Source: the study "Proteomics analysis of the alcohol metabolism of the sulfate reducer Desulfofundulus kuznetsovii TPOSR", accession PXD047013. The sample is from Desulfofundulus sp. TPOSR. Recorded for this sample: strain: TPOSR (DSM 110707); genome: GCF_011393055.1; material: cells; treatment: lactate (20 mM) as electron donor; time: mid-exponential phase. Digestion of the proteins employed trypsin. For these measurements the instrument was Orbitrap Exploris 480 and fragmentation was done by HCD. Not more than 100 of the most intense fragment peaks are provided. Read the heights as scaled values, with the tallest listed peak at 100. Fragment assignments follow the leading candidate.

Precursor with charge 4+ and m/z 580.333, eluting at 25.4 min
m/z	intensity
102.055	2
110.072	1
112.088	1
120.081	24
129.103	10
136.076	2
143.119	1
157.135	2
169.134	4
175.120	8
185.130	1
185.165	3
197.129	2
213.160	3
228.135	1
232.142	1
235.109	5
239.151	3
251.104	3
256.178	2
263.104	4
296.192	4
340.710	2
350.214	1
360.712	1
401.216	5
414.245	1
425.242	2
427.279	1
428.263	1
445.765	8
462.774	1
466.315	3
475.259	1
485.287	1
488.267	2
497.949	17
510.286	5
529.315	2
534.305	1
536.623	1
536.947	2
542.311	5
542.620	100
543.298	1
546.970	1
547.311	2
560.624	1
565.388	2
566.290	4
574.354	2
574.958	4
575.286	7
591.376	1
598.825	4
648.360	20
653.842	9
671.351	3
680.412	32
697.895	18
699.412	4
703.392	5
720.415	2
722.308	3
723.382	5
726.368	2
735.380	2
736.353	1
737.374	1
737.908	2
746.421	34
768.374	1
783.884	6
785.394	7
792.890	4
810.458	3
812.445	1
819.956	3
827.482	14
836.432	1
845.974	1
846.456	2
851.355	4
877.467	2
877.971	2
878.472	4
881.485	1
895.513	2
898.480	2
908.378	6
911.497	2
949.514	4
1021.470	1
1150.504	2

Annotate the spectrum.
y1 +R at 175.120, y3 +PE at 401.216, y4 +K at 529.315, y6 +AV at 699.412, y6^2 at 350.214, y8 +PD at 911.497, y9^2 +R at 534.305, y10^2 +E at 598.825, y11^2 +V at 648.360, y12^2 +V at 697.895, y13^2 +P at 746.421, y13^3 at 497.949, y14^2 +F at 819.956, y14^3 at 546.970, y15^2 +D at 877.467, b2 +VR at 256.178, b4 +PL at 466.315, b5 +V at 565.388, b6 +D at 680.412, b6^2 at 340.710, b7 +F at 827.482, b7^2 at 414.245, b8^2 +P at 462.774, b14^2 at 810.458, b15^2 +A at 845.974, b16^2 +V at 895.513, y13-17^2 at 737.908, b2-17 at 239.151, internal PV-28 at 169.134, internal LV-28 at 185.165, internal PV at 197.129, internal LV at 213.160, internal PLVD at 425.242, internal LVDF at 475.259, E immonium at 102.055, R-17 immonium at 112.088, F immonium at 120.081, y15^2 13C at 877.971, y15^2 13C2 at 878.472

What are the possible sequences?
VRPLVDFPVVERPDAVKPER
Posterior probability: 0.99
Probably co-isolated: DFLNEGGPVGR, charge 2, m/z 580.79; its peaks: y2 at 232.142, b2 at 263.104, y4 at 428.263, y5 at 485.287, y6 at 542.311, y7 at 671.351, y8 at 785.394, y9 at 898.480